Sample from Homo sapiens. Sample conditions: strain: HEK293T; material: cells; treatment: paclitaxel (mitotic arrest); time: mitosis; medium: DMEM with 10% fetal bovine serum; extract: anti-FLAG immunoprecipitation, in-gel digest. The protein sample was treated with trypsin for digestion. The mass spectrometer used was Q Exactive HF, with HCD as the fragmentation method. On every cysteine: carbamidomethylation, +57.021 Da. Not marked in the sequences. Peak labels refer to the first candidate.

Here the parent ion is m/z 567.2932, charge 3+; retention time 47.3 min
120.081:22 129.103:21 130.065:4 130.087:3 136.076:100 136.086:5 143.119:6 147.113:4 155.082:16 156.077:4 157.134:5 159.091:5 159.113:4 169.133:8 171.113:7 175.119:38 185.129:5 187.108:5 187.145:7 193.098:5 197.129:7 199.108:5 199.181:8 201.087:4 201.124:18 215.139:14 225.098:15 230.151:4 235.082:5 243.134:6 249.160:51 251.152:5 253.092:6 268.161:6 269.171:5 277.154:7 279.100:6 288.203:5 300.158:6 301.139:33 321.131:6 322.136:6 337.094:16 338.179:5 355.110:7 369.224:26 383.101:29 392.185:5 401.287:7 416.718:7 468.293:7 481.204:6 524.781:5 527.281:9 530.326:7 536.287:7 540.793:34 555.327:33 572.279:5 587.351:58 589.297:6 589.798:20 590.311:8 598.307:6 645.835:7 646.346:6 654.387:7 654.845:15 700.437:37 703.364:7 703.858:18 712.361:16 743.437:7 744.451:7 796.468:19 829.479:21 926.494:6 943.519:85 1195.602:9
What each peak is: {"136.076": "immonium Y", "943.519": "y8+", "587.351": "y5+", "249.160": "a2+", "175.119": "y1+", "700.437": "y6+", "540.793": "y9++", "829.479": "y7+", "589.798": "y10-NH3++", "712.361": "y12++", "225.098": "internal-N(deam)H-CO", "654.845": "y11++", "215.139": "internal-EI-CO", "1195.602": "y10+", "703.364": "y12-H2O++", "277.154": "b2+", "171.113": "internal-IG", "401.287": "y3+", "530.326": "y4+", "598.307": "y10++", "589.297": "y10-H2O++", "253.092": "internal-N(deam)H", "926.494": "y8-NH3+", "143.119": "internal-IG-CO", "279.100": "internal-YD", "243.134": "internal-EI", "300.158": "internal-EIG", "481.204": "internal-DLN(deam)H", "288.203": "y2+", "392.185": "b3+"}
Peptide: LYDLN(deam)HNEIGELIR - secure, 99%
Modifications: deamidation on N5 | Theoretical neutral mass: 1698.8577 Da | Error: +0.0 ppm | Backbone bonds with an ion: 12 of 13 | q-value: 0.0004 | Species: Homo sapiens | Measured neutral mass: 1698.858 Da | Order not shown by the fragments: L1-Y2